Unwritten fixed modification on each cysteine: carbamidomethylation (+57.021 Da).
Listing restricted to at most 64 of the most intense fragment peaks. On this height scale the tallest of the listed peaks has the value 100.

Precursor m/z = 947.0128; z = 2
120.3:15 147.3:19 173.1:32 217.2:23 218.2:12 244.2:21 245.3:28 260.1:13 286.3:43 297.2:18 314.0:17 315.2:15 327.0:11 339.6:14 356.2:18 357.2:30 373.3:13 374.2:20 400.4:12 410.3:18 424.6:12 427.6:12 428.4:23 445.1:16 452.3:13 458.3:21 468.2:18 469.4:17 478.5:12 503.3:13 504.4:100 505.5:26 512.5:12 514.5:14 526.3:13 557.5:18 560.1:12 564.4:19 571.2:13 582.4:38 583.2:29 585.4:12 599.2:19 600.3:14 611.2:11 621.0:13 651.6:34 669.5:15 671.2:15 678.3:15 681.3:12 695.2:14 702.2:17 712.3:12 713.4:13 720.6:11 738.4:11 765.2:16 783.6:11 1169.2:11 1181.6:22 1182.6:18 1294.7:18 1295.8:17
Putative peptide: TALAAK[Carbamyl]IAEESNFPFIK
Certainty: 0.90
Modifications: carbamylation on K6
Theoretical neutral mass: 1892.0044 Da
Error: +3.5 ppm
Matched intensity: 44%
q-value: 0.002
Protein: Vesicle-fusing ATPase (Nsf, P46460)
Location: 550-566
Taxon: Mus musculus
Peaks accounted for: 120.3 = immonium F; 147.3 = y1; 173.1 = b2; 260.1 = y2; 286.3 = b3; 357.2 = b4; 400.4 = a5; 410.3 = b5-H2O; 428.4 = b5; 504.4 = y4; 505.5 = y4 M+1; 582.4 = b6-NH3; 599.2 = b6; 651.6 = y5; 712.3 = b7; 783.6 = b8; 1181.6 = y10; 1182.6 = y10 M+1; 1294.7 = y11; 1295.8 = y11 M+1

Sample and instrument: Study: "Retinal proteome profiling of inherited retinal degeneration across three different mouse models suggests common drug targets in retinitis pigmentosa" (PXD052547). Sample: Mus musculus. Experimental condition: material: retina; genotype: RhoP23H/WT heterozygous; health: retinitis pigmentosa model (autosomal dominant). Digestion was done with trypsin. Fragmentation was carried out by HCD, with Orbitrap Fusion Lumos as the instrument. Fragment m/z values are accurate only to about 0.5.